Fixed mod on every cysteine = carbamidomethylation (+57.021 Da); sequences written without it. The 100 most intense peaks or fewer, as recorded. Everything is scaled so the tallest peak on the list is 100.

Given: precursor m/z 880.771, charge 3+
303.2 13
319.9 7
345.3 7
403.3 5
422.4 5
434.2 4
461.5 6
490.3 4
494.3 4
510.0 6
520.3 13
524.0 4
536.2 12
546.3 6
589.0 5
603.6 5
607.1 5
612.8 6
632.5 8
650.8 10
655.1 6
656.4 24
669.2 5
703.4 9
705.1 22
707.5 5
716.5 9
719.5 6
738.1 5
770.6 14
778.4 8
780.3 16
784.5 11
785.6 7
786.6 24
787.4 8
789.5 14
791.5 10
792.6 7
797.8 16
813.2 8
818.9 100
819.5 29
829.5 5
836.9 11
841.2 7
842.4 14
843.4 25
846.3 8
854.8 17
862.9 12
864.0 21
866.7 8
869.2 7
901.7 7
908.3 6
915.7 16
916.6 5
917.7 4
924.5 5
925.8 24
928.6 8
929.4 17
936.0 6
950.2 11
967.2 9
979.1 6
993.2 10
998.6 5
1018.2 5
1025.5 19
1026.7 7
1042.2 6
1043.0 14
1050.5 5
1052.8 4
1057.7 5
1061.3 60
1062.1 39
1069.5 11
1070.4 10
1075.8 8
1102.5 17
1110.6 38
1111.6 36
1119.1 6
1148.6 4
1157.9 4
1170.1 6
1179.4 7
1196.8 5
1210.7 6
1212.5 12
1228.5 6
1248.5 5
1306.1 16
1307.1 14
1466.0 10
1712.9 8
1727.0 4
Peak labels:
y6: 656.4
y7 +K: 784.5
y8 +M: 915.7
y9++ +M: 524.0
y14: 1712.9
y15++ +H: 925.8
y17++ +EA: 1025.5
y18++ +A: 1061.3
y19++ +V: 1110.6
y20++ +H: 1179.4
y20+++: 786.6
y21+++ +P: 818.9
y22+++ +A: 842.4
b5: 520.3
b8 +AEA: 791.5
b9 +H: 928.6
b13++: 716.5
b14++ +Y: 797.8
b17++ +MMK: 993.2
b21++: 1212.5
y7 isotope: 785.6
y8 isotope: 916.6
Potential peptides:
- DAPHVAEAHEFINYMMKPEVIAK	secure, 98%
Molecular formula: C119H182N30O34S2 | Matched intensity: 37% | Source protein: Putrescine-binding periplasmic protein (A4U53_28995, A0A179BHP5) | Location: 280-302 | Species: Rhizobium leguminosarum

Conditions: Experimental condition: material: root nodule bacteroids. The digestion used trypsin. These are CID spectra acquired on LTQ Orbitrap. Low-resolution MS/MS; allow 0.5 m/z on fragment masses.